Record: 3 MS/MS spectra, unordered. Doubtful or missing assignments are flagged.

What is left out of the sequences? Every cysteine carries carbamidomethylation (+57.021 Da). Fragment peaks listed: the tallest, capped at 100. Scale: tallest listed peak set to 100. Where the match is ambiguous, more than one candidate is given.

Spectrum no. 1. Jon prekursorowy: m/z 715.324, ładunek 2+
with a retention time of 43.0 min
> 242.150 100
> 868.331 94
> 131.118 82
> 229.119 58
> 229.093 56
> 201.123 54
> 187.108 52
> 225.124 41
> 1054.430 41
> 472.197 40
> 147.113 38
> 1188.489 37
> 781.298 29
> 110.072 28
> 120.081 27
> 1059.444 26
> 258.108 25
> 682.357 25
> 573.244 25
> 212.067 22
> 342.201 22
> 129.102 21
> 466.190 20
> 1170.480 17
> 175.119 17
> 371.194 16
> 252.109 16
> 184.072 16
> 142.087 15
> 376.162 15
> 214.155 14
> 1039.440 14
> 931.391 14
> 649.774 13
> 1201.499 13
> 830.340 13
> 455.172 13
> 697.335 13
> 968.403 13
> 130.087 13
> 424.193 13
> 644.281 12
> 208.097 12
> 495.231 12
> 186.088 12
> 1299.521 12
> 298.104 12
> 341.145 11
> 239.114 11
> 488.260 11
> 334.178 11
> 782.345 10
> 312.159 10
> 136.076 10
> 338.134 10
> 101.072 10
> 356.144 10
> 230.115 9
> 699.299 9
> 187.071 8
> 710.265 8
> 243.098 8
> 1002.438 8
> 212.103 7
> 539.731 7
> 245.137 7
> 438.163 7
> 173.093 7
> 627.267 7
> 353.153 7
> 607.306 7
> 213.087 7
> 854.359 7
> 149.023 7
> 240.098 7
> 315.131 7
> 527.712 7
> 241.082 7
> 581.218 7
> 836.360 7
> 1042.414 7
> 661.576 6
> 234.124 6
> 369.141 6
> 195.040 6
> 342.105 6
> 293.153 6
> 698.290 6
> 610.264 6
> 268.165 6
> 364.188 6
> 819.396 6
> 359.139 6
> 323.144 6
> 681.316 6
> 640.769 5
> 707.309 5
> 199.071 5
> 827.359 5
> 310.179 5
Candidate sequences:
1. IQEGATDAATHNAM: high
Chemical formula: C57H92N18O23S; Backbone bonds with an ion: 8 of 13; Species: Caenorhabditis elegans
Peaks accounted for:
101.072: immonium Q
110.072: immonium H
212.103: internal GAT-H2O
214.155: a2
225.124: b2-NH3
230.115: internal GAT
240.098: internal EGA-H2O
242.150: b2
258.108: internal EGA
315.131: internal QEG
323.144: internal HNA
353.153: internal THN
371.194: b3
424.193: internal ATHN
455.172: y4-NH3
472.197: y4
573.244: y5
627.267: y6-NH3
644.281: y6
649.774: y13-H2O++
698.290: b7-NH3
830.340: y8
931.391: y9
1002.438: y10
1042.414: y11-NH3
1059.444: y11
1170.480: y12-H2O
1188.489: y12
1299.521: y13-NH3

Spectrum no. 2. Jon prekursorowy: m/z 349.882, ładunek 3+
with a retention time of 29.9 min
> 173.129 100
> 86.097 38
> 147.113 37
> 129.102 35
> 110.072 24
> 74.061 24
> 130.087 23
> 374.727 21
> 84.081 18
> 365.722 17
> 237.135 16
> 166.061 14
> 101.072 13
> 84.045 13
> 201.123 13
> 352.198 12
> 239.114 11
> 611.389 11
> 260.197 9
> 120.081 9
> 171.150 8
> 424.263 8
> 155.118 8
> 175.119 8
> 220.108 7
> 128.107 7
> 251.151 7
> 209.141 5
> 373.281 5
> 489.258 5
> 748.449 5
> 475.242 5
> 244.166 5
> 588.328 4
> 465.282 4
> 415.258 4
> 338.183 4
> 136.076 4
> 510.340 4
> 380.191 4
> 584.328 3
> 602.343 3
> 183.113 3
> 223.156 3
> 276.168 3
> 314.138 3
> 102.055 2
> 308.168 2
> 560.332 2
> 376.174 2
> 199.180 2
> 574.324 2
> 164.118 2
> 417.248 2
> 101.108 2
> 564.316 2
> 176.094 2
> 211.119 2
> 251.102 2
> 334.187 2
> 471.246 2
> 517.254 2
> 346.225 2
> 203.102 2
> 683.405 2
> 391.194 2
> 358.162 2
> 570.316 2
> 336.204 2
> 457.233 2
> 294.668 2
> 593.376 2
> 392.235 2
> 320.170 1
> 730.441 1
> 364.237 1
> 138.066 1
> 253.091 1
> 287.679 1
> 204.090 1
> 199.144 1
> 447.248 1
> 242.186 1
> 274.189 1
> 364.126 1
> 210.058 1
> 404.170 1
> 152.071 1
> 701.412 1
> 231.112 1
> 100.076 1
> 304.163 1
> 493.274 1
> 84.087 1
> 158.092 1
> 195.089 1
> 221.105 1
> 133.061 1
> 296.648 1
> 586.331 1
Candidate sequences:
1. TVVHTHLLK: high
Chemical formula: C48H82N14O12; Backbone bonds with an ion: 7 of 8; Species: Caenorhabditis elegans
Peaks accounted for:
74.061: y1++
84.081: immonium K-NH3
86.097: immonium L/I
101.108: immonium K
110.072: immonium H
129.102: y1-H2O
130.087: y1-NH3
147.113: y1
171.150: internal VV-CO
173.129: a2
183.113: b2-H2O
199.144: internal VV
201.123: b2
209.141: internal VH-CO
211.119: internal HT-CO
221.105: internal HT-H2O
223.156: internal HL-CO
237.135: internal VH
239.114: internal HT
242.186: y2-H2O
251.151: internal HL
260.197: y2
334.187: internal THL-H2O
336.204: internal VVH
338.183: b6++
352.198: internal THL
358.162: internal HTH-H2O
364.237: internal HLL
365.722: y6-H2O++
373.281: y3
374.727: y6++
376.174: internal HTH
415.258: y7-H2O++
424.263: y7++
465.282: y8-NH3++
475.242: internal VHTH
489.258: internal HTHL
510.340: y4
593.376: y5-H2O
611.389: y5
730.441: y6-H2O
748.449: y6

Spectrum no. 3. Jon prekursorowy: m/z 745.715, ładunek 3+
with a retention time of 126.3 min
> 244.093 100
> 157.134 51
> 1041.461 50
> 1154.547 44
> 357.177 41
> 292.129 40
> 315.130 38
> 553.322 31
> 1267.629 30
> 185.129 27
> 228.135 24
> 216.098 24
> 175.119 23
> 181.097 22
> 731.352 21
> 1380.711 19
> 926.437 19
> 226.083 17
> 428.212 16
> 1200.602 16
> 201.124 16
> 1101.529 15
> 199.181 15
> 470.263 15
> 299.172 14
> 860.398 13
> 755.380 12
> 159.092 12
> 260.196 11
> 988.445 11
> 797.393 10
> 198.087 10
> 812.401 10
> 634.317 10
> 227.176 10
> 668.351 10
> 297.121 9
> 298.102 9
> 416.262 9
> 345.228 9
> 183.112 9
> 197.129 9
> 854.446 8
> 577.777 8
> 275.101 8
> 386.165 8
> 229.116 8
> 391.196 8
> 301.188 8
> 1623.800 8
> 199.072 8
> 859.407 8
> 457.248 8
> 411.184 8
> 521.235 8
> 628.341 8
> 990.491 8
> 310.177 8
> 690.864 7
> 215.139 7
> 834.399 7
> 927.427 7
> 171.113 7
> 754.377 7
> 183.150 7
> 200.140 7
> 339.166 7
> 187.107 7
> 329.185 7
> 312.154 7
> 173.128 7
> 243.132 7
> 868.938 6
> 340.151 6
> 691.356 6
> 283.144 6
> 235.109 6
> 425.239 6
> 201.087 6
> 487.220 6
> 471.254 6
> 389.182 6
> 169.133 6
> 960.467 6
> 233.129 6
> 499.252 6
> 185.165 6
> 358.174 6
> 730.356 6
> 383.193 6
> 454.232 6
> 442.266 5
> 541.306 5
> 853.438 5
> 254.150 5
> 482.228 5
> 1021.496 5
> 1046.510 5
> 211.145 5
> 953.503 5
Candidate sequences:
1. AINEALNQ[Deamidated]LLIDEEDHAGLR: medium
2. AINEALN[Deamidated]QLLIDEEDHAGLR: very low
Species: Caenorhabditis elegans
Peaks accounted for for the leading candidate:
157.134: a2
175.119: y1
185.129: b2
297.121: internal NEA-H2O
299.172: b3
315.130: internal NEA
339.166: internal INE-H2O
345.228: y3
357.177: internal INE
411.184: b4-NH3
416.262: y4
428.212: b4
470.263: internal LNQ[Deamidated]L
471.254: a5
482.228: b5-NH3
499.252: b5
521.235: y9++
553.322: y5
577.777: y10++
634.317: y11++
668.351: y6
690.864: y12++
755.380: y13++
797.393: y7
812.401: y14++
868.938: y15++
926.437: y8
960.467: y17-NH3++
1041.461: y9
1154.547: y10
1267.629: y11
1380.711: y12
1623.800: y14

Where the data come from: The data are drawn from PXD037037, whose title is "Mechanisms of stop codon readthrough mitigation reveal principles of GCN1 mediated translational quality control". Species in the dataset: Caenorhabditis elegans and Homo sapiens. The digestion used trypsin. The instrument in this experiment was Q Exactive HF; ions were fragmented by HCD.